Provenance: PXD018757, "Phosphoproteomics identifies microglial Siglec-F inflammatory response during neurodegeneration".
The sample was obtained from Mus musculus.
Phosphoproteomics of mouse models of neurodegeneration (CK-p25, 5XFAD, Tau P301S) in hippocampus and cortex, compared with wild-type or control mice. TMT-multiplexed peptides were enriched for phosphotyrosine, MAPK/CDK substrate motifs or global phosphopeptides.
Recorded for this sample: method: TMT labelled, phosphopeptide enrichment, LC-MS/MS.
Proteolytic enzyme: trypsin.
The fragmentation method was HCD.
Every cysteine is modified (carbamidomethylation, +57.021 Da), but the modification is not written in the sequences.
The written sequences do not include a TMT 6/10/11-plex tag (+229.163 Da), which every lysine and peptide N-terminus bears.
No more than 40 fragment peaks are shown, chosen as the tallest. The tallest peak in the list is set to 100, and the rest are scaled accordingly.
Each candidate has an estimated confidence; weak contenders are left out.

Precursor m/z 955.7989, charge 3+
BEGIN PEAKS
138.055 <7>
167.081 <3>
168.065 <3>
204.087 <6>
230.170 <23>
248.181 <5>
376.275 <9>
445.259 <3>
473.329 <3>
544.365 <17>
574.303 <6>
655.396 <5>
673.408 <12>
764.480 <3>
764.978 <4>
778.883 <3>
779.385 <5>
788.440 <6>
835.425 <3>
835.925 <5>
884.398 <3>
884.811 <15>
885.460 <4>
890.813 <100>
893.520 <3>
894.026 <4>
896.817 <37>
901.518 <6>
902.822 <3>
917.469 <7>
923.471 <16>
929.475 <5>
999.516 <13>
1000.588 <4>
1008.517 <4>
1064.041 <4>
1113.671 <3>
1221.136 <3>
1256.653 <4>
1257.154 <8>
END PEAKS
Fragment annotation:
* 376.275 = y1
* 544.365 = y3
* 673.408 = y4
* 788.440 = y5
* 901.518 = y6
* 1000.588 = y7
* 1113.671 = y8
* 764.480 = y10++
* 893.520 = y12++
* 445.259 = b3
* 574.303 = b4
* 655.396 = y4-H2O
* 230.170 = whole tag
* 764.978 = y10++ iso1
* 894.026 = y12++ iso1
Call: GSAEGS(+79.97)S(+79.97)DEEGKLVIDEPAK
Match probability: 0.99
Mods: phosphorylation on S6 and phosphorylation on S7 | Calculated monoisotopic mass: 2864.3702 Da | Source protein: Hepatoma-derived growth factor (Hdgf, P51859) | Position in protein: 127-146 | Residues whose order the peaks leave open: G1-A3, G5-D8, G11-K12, P18-A19